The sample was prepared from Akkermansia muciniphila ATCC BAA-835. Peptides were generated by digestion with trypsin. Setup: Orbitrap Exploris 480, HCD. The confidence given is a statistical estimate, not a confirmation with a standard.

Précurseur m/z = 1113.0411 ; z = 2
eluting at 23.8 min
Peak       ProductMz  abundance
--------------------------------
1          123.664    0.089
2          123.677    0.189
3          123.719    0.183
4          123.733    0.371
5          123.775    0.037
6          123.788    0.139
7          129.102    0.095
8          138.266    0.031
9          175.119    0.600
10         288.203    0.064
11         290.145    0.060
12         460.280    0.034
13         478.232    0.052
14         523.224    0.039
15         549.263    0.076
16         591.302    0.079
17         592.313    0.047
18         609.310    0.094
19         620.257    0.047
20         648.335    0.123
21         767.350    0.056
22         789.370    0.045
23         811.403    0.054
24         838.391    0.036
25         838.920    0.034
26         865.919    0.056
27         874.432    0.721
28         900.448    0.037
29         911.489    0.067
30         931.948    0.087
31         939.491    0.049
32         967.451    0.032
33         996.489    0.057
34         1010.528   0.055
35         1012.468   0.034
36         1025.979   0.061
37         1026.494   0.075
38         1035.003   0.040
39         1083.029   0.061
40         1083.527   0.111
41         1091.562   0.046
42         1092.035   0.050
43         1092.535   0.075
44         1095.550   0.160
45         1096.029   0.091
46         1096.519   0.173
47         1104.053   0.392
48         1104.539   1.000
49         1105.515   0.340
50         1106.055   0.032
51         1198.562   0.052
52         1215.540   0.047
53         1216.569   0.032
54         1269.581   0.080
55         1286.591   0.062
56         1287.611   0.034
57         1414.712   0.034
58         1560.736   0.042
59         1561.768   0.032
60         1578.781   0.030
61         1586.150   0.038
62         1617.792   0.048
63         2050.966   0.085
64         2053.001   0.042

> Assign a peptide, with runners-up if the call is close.
YAKDAVYKAWQYEYRDR
Match confidence: 99%

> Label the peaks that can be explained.
175.119 = y1, 290.145 = y2, 609.310 = y4, 1215.540 = y8, 1286.591 = y9, 1414.712 = y10, 789.370 = y11^2, 838.920 = y12^2, 874.432 = y13^2, 931.948 = y14^2, 478.232 = b4, 549.263 = b5, 648.335 = b6, 811.403 = b7, 939.491 = b8, 1010.528 = b9, 2050.966 = b16, 1025.979 = b16^2, 591.302 = y4-H2O, 1012.468 = y7-NH3, 1269.581 = y9-NH3, 1560.736 = y11-NH3, 865.919 = y13-NH3^2, 1104.053 = prec-H2O^2, 1104.539 = prec-NH3^2

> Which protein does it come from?
Large ribosomal subunit protein bL20 (rplT, B2ULJ1), residues 34 to 50.

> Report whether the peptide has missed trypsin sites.
3 missed: after K3, K8 and R15.